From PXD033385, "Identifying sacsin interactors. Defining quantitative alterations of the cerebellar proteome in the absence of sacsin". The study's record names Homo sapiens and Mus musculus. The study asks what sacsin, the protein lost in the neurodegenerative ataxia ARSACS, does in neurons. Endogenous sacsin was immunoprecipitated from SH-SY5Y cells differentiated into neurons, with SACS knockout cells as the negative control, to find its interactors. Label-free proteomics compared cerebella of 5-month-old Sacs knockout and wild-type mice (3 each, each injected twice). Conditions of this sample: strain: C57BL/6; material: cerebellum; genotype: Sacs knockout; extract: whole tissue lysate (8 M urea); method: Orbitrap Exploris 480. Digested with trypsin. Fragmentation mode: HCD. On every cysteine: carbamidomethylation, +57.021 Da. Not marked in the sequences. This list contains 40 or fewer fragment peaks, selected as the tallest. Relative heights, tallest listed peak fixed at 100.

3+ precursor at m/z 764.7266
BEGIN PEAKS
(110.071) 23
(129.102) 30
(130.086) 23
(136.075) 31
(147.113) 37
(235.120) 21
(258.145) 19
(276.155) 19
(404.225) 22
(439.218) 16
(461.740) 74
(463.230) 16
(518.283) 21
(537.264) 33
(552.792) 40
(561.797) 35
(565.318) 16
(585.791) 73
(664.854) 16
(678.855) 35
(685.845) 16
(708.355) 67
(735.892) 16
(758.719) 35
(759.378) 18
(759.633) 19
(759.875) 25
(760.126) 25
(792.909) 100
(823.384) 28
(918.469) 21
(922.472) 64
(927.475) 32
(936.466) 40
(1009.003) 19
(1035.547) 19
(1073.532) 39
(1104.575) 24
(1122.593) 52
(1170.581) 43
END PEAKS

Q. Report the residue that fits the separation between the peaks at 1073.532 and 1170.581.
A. The spacing comes out at 97.049. That corresponds to proline (P), residue mass 97.053.

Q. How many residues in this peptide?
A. 20 residues.

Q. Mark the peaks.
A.
147.113  y1 +K
276.155  y2 +E
439.218  y3 +Y
708.355  y6 +PTA
823.384  y7 +D
936.466  y8 +L
1073.532  y9 +H
537.264  y9^2+
1170.581  y10 +P
585.791  y10^2+
685.845  y12^2+ +LS
565.318  b5
404.225  b7^2+ +LE
922.472  b8 +D
461.740  b8^2+
1035.547  b9 +L
518.283  b9^2+
1122.593  b10 +S
561.797  b10^2+
678.855  b12^2+ +PH
792.909  b14^2+ +LD
927.475  b17^2+ +PTA
1009.003  b18^2+ +Y
129.102  y1-H2O
130.086  y1-NH3
258.145  y2-H2O
1104.575  b10-H2O
552.792  b10-H2O^2+
758.719  parent-H2O^3+
235.120  internal-PH
463.230  internal-PHLD
110.071  immonium H
136.075  immonium Y

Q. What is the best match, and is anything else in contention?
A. RVATHLEDLSPHLDPTAYEK - 0.99

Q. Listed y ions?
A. y1, y2, y3, y6, y7, y8, y9, y10 and y12.

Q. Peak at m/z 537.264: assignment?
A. The peak at m/z 537.264 is assigned to y9^2+, which represents the last 9 residues (HLDPTAYEK), charge 2+.